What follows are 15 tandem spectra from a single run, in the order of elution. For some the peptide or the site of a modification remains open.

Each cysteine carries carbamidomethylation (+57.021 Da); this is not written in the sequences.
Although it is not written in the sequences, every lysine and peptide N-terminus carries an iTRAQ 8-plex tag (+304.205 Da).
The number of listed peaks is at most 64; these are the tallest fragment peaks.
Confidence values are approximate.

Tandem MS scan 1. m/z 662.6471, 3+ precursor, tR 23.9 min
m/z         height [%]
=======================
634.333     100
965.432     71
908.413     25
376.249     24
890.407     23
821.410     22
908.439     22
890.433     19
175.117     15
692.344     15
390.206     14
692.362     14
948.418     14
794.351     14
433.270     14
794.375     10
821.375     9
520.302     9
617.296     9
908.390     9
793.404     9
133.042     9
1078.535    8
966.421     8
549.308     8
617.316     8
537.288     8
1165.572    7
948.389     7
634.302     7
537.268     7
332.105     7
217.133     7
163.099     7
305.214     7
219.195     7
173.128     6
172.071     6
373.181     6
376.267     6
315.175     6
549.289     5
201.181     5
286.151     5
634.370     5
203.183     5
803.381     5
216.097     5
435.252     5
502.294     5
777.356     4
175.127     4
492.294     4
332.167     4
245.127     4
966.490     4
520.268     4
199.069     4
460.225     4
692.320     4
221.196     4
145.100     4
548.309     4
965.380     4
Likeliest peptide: AGSDGESIGNCPFSQR (confidence 99%)
Precursor mass error: -1.0 ppm | Explained intensity: 63% | Taxon: Felis catus
Annotated peaks:
175.117 y1
390.206 y3
537.288 y4
634.333 y5
794.351 y6
965.432 y8
376.249 b1
433.270 b2
520.302 b3
692.344 b5
821.410 b6
908.413 b7
1078.535 b9
286.151 y2-NH3
373.181 y3-NH3
617.296 y5-NH3
948.389 y8-NH3
502.294 b3-H2O
617.316 b4-H2O
803.381 b6-H2O
890.407 b7-H2O
172.071 int GN
216.097 int SQ
217.133 int PF-CO
245.127 int PF
133.042 Imm-C(cam)
305.214 whole tag

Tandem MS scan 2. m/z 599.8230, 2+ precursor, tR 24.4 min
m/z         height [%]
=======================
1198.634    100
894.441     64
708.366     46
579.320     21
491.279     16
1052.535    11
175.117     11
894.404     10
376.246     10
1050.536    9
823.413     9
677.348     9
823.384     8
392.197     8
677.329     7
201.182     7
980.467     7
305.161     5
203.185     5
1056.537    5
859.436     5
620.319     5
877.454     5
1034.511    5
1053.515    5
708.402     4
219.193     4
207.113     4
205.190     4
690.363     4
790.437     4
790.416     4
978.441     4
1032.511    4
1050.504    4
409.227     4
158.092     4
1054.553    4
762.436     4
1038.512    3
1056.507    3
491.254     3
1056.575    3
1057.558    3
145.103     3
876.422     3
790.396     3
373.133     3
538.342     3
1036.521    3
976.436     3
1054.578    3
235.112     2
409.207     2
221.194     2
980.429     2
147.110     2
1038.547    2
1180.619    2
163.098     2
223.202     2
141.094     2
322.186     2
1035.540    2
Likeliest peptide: ADEGISFR (confidence 99%)
Precursor mass error: +1.5 ppm | Explained intensity: 52% | Taxon: Felis catus
Annotated peaks:
175.117 y1
322.186 y2
409.227 y3
579.320 y5
708.366 y6
823.384 y7
376.246 b1
491.279 b2
620.319 b3
677.348 b4
790.416 b5
877.454 b6
158.092 y1-NH3
305.161 y2-NH3
392.197 y3-NH3
690.363 y6-H2O
859.436 b6-H2O
1198.634 precursor

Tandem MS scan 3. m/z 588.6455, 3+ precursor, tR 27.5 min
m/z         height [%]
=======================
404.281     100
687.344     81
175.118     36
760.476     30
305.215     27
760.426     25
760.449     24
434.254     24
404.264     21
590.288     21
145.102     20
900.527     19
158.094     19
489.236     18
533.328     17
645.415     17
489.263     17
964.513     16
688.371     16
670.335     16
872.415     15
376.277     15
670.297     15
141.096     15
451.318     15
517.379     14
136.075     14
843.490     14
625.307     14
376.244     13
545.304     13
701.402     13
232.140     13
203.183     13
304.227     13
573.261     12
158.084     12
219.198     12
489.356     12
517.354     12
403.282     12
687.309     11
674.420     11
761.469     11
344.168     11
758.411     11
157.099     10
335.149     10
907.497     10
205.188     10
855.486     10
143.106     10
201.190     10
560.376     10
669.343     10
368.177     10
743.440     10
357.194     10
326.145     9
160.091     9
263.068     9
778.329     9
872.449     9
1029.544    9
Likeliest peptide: VLQDM(ox)GLPTGAEGR (confidence 99%)
Precursor mass error: -2.5 ppm | Explained intensity: 40% | Taxon: Felis catus
Annotated peaks:
175.118 y1
232.140 y2
489.236 y5
590.288 y6
687.344 y7
344.168 y7 2+
404.281 b1
645.415 b3
760.449 b4
907.497 b5
964.513 b6
158.094 y1-NH3
573.261 y6-NH3
669.343 y7-H2O
843.490 b5-CH4SO
305.215 whole tag

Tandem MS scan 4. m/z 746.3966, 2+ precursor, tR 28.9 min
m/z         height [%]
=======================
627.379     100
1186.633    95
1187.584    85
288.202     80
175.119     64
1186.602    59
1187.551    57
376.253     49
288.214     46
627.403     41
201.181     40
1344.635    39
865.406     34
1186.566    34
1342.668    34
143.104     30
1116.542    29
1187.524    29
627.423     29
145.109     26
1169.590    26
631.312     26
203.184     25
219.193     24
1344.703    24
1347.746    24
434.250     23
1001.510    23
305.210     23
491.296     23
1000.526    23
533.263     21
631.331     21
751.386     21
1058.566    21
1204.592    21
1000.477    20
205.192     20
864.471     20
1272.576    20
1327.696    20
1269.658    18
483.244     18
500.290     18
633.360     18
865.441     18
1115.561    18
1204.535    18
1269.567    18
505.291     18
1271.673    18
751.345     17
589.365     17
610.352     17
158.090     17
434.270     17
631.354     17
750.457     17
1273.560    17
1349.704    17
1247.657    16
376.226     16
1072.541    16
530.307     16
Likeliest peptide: AMDEIQPDLR (confidence 65%)
Annotated peaks:
175.119 y1
288.202 y2
500.290 y4
1116.542 y9
376.253 b1
751.345 b4
1204.592 b8
158.090 y1-NH3
1072.541 b7-NH3
1186.566 b8-H2O
1187.551 b8-NH3

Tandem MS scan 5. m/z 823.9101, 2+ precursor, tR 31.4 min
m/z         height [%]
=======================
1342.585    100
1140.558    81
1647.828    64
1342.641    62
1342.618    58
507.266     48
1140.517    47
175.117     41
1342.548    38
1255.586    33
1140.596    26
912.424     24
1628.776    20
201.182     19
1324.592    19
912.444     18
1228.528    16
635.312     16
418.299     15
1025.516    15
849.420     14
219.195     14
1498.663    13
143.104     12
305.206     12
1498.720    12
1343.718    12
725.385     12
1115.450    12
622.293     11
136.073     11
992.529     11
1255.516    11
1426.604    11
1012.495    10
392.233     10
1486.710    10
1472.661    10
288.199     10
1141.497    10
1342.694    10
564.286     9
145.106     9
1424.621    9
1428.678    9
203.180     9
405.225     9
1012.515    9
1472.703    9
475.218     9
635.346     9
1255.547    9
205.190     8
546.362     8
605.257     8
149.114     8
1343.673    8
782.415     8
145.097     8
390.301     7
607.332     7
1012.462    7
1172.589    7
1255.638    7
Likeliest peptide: SDGAYNIFANDR (confidence 99%)
Precursor mass error: +3.2 ppm | Explained intensity: 26% | Taxon: Felis catus
Annotated peaks:
175.117 y1
475.218 y4
622.293 y5
849.420 y7
1012.495 y8
1140.558 y10
1255.586 y11
507.266 b2
564.286 b3
912.444 b6
1025.516 b7
1172.589 b8
1472.703 b11
605.257 y5-NH3

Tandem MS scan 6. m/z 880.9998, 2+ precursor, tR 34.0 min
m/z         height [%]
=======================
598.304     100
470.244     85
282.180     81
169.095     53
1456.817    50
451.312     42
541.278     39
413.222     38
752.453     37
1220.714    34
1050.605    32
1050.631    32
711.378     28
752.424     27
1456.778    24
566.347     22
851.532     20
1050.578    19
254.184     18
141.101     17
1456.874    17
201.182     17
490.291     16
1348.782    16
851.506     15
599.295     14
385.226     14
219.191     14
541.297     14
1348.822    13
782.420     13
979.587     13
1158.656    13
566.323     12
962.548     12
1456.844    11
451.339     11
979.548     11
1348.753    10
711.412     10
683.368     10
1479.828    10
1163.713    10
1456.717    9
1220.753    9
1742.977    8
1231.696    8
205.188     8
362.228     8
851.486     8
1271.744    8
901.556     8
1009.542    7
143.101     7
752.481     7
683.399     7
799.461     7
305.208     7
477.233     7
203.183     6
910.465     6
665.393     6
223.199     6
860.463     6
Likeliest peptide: GQIQEIVLVGGSTR (confidence 90%)
Precursor mass error: -14.1 ppm | Explained intensity: 5% | Taxon: Felis catus
Annotated peaks:
477.233 y5
901.556 y9
1158.656 y11
1271.744 y12
362.228 b1
490.291 b2
860.463 b5

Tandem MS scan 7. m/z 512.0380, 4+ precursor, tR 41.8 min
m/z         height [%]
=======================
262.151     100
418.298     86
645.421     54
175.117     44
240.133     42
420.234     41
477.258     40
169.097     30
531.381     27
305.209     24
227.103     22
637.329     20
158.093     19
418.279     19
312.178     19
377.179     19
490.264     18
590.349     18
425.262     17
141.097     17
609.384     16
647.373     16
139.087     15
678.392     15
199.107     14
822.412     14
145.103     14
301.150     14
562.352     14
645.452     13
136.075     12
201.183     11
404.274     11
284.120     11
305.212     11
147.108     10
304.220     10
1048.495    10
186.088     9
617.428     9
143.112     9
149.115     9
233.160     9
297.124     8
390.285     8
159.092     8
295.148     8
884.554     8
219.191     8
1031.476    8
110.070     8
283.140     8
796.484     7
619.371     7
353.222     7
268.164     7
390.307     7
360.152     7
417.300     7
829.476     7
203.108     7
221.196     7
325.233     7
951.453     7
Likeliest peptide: ILNPAAIPEGQFIDSR (confidence 99%)
Precursor mass error: -1.5 ppm | Explained intensity: 54%
Annotated peaks:
175.117 y1
262.151 y2
377.179 y3
490.264 y4
637.329 y5
822.412 y7
951.453 y8
1048.495 y9
418.298 b1
531.381 b2
645.421 b3
884.554 b6
158.093 y1-NH3
360.152 y3-NH3
1031.476 y9-NH3
796.484 b5-NH3
390.307 a1
617.428 a3
169.097 int PA
186.088 int GQ
199.107 int PE-CO
227.103 int PE
240.133 int PAA
283.140 int NPA
305.212 whole tag

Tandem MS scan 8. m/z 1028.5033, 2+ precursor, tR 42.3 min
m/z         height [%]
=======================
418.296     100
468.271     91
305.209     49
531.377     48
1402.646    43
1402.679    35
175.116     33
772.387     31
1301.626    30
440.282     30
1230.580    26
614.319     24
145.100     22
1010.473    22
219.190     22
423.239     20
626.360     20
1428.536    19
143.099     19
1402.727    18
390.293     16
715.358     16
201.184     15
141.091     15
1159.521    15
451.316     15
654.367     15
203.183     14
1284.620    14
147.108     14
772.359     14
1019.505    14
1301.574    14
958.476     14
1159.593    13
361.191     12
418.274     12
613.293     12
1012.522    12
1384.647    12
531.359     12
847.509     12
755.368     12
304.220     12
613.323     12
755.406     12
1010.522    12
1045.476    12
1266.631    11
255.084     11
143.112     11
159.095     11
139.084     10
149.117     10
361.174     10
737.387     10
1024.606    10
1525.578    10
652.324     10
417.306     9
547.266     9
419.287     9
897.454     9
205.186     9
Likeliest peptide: YWTAANSWGPAWGER (confidence 99%)
Precursor mass error: +0.7 ppm | Explained intensity: 36% | Taxon: Felis catus
Annotated peaks:
175.116 y1
547.266 y4
715.358 y6
772.387 y7
1045.476 y9
1159.521 y10
1230.580 y11
1301.626 y12
1402.646 y13
468.271 b1
654.367 b2
755.406 b3
1284.620 b8
1384.647 y13-H2O
737.387 b3-H2O
1266.631 b8-H2O
440.282 a1
626.360 a2
1019.505 precursor-H2O 2+

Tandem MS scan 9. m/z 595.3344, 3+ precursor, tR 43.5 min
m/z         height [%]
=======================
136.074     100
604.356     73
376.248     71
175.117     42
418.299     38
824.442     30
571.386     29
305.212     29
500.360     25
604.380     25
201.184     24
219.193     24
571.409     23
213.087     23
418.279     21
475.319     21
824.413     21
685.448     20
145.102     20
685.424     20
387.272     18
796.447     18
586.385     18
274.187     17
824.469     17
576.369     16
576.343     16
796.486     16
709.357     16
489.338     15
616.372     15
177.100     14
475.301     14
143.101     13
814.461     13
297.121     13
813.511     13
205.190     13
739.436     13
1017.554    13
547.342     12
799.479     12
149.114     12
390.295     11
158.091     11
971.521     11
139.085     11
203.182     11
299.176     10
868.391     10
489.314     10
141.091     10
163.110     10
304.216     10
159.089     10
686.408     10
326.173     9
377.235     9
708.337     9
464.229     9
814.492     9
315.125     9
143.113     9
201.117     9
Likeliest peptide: LGEYGFQNALLVR (confidence 65%); or LGEYGFQNALIVR (confidence 35%)
Leucine and isoleucine cannot be told apart here.
Annotated peaks (best match):
175.117 y1
274.187 y2
387.272 y3
500.360 y4
571.386 y5
685.424 y6
418.299 b1
475.319 b2
604.356 b3
824.442 b5
971.521 b6
158.091 y1-NH3
390.295 a1
576.369 a3
796.447 a5
136.074 Imm-Y
305.212 whole tag

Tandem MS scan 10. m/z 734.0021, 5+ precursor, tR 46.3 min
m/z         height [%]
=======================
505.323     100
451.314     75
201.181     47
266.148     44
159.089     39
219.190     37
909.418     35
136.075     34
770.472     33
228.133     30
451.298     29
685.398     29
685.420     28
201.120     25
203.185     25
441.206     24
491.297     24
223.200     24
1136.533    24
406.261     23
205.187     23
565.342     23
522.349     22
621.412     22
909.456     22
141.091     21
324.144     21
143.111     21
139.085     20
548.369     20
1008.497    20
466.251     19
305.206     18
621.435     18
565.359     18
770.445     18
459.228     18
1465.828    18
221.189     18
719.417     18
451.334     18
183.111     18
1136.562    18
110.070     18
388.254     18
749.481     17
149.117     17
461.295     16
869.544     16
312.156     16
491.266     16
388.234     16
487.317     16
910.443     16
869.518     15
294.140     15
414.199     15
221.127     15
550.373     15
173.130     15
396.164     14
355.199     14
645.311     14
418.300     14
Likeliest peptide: TVPPAVTGITFLSGGQSEEEASINLNAINK (confidence 60%)
Annotated peaks:
451.314 y1
565.359 y2
749.481 y4
406.261 b1
505.323 b2
770.472 b5
869.544 b6
487.317 b2-H2O

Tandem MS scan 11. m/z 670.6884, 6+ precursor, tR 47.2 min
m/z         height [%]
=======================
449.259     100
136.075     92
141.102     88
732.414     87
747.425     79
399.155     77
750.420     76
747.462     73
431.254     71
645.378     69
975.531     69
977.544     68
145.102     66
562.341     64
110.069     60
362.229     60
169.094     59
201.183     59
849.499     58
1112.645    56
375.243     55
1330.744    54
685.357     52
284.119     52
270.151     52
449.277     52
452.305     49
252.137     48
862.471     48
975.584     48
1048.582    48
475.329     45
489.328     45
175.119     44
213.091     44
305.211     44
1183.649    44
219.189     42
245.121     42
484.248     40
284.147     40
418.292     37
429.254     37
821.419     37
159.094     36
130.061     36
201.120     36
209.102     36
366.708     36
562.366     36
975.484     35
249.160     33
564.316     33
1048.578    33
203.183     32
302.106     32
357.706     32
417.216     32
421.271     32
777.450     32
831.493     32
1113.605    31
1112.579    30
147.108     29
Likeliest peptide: GSITSVQAIYVPADDLTDPAPATTFAHLDATTVLSR (confidence 90%)
Precursor mass error: +0.6 ppm | Explained intensity: 39%
Annotated peaks:
175.119 y1
747.425 y7
975.531 y9
1112.579 y10
362.229 b1
449.259 b2
562.341 b3
750.420 b5
849.499 b6
977.544 b7
1048.582 b8
245.121 y2-NH3
431.254 b2-H2O
645.378 b4-H2O
732.414 b5-H2O
421.271 a2
284.119 int PAD
110.069 Imm-H
136.075 Imm-Y
305.211 whole tag

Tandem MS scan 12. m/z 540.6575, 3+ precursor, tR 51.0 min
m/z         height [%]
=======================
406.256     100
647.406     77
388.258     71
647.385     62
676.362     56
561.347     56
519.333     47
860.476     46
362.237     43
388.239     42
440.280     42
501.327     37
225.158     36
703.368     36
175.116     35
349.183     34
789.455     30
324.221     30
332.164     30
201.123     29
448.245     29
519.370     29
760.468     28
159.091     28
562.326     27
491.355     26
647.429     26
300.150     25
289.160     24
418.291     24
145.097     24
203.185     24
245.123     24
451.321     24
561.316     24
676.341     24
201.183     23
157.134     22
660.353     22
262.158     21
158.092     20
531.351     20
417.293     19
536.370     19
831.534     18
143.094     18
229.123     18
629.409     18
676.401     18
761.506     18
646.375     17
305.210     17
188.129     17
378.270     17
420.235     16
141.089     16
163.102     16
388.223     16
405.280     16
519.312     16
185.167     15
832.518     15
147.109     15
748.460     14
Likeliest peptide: TLQLALDLVSSR (confidence 99%)
Precursor mass error: -3.3 ppm | Explained intensity: 31% | Taxon: Felis catus
Annotated peaks:
175.116 y1
349.183 y3
448.245 y4
676.362 y6
789.455 y7
860.476 y8
406.256 b1
647.406 b3
831.534 b5
158.092 y1-NH3
245.123 y2-NH3
501.327 b2-H2O
378.270 a1
491.355 a2
305.210 whole tag

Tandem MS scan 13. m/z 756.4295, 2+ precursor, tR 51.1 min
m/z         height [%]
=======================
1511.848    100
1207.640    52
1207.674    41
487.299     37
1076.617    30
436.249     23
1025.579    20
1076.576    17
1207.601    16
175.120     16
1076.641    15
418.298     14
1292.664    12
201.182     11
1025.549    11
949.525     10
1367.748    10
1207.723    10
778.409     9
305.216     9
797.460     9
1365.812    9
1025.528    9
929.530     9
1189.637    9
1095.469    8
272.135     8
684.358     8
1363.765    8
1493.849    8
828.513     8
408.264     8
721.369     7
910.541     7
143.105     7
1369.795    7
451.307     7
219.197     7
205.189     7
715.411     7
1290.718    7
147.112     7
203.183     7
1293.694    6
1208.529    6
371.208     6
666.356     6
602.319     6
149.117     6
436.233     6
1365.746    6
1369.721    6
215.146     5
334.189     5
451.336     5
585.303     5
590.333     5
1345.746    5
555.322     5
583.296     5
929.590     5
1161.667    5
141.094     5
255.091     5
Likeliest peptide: MFTLLDVVNR (confidence 99%)
Precursor mass error: -2.6 ppm | Explained intensity: 29% | Taxon: Felis catus
Annotated peaks:
175.120 y1
487.299 y4
602.319 y5
715.411 y6
929.530 y8
1076.617 y9
436.249 b1
684.358 b3
797.460 b4
910.541 b5
1025.579 b6
272.135 y2-NH3
371.208 y3-NH3
585.303 y5-NH3
666.356 b3-H2O
408.264 a1
555.322 a2
305.216 whole tag

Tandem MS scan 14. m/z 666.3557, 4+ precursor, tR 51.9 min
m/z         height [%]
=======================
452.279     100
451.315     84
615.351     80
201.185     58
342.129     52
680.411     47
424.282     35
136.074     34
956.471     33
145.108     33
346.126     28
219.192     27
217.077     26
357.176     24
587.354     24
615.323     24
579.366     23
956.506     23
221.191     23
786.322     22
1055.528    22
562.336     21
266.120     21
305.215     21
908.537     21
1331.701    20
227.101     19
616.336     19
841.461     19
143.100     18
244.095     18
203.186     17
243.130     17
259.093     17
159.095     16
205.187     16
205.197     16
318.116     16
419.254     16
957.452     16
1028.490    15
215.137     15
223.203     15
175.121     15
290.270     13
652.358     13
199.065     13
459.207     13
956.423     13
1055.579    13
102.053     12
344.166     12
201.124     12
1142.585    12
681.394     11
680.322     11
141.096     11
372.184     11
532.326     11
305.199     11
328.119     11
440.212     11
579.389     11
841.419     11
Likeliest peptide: FYPEDVSEELIQDITQK (confidence 99%)
Precursor mass error: -2.3 ppm | Explained intensity: 43% | Taxon: Felis catus
Annotated peaks:
451.315 y1
579.366 y2
680.411 y3
908.537 y5
452.279 b1
615.351 b2
956.471 b5
1055.528 b6
1142.585 b7
424.282 a1
587.354 a2
1331.701 precursor 2+
342.129 int PED
357.176 int IQD
459.207 int SEEL
102.053 Imm-E
136.074 Imm-Y

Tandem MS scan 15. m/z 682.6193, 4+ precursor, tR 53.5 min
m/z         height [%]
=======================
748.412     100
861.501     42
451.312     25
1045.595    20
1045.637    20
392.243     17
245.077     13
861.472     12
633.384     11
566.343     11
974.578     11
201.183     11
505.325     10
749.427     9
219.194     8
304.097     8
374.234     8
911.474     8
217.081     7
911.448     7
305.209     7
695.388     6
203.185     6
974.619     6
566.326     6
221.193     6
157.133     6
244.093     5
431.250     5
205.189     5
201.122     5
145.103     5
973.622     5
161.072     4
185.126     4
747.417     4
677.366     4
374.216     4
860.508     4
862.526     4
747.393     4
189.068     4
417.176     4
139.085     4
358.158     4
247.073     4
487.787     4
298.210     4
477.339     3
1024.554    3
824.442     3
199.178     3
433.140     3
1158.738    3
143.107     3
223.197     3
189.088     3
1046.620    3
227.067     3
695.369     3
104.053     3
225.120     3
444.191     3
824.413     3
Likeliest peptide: SLQDIIAILGMDELSEEDK (confidence 99%)
Precursor mass error: -1.0 ppm | Explained intensity: 66%
Annotated peaks:
451.312 y1
566.343 y2
695.388 y3
824.442 y4
911.474 y5
1024.554 y6
392.243 b1
505.325 b2
633.384 b3
748.412 b4
861.501 b5
974.578 b6
1045.637 b7
677.366 y3-H2O
477.339 a2
161.072 int GM-CO
189.068 int GM
189.088 int SE-CO
201.122 int LS
217.081 int SE
227.067 int DE-H2O
244.093 int QD
245.077 int DE
247.073 int MD
298.210 int IIA
304.097 int GMD
358.158 int DEL
417.176 int LGMD
433.140 int GMDE
104.053 Imm-M
305.209 whole tag

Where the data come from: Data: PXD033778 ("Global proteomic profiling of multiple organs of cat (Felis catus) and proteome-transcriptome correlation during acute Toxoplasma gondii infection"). Species sampled: Felis catus. Sample details: time: 7 days post-infection. For digestion, trypsin was used. Instrument = TripleTOF 5600.